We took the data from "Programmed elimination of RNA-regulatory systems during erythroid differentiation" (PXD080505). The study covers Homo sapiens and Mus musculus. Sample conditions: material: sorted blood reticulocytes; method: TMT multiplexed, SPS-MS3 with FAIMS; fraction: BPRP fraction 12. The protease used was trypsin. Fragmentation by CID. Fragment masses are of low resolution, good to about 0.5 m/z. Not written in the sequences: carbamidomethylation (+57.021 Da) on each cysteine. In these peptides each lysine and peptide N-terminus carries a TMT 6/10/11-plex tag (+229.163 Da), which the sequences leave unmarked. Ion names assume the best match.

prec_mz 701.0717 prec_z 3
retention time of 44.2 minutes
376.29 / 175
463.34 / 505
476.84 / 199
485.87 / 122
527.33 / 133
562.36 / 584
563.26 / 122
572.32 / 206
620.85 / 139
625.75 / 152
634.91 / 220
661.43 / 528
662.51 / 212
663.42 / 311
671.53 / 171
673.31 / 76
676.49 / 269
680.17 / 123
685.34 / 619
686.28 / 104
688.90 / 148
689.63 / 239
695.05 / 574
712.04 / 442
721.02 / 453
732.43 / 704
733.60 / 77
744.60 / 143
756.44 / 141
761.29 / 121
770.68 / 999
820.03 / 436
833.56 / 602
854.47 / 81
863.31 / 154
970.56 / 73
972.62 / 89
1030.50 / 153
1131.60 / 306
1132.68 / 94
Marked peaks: 376.29 y1 +K | 463.34 y2 +S | 562.36 y3 +V | 661.43 y4 +V | 732.43 y5 +A | 833.56 y6 +T | 970.56 y7 +H | 485.87 y7++ | 572.32 y9++ +AT | 1030.50 b9 | 1131.60 b10 +T | 634.91 b11++ +H | 685.34 b12++ +T | 721.02 b13++ +A | 770.68 b14++ +V | 820.03 b15++ +V | 863.31 b16++ +S | 527.33 y8-H2O++ | 676.49 b12-H2O++ | 712.04 b13-H2O++ | 854.47 b16-H2O++ | 695.05 precursor-H2O+++ | 563.26 y3 iso1 | 662.51 y4 iso1 | 733.60 y5 iso1 | 1132.68 b10 iso1
Hits: {"GSLSGLSQATHTAVVSK": 0.99}
PTMs: only the fixed ones | Formula: C85[13C]8H159N23[15N]2O29 | Calculated monoisotopic mass: 2100.1945 Da | Precursor mass error: -0.6 ppm | Matched intensity: 80% | Backbone bonds with an ion: 9 of 16 | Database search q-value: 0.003 | Observed mass: 2100.193 Da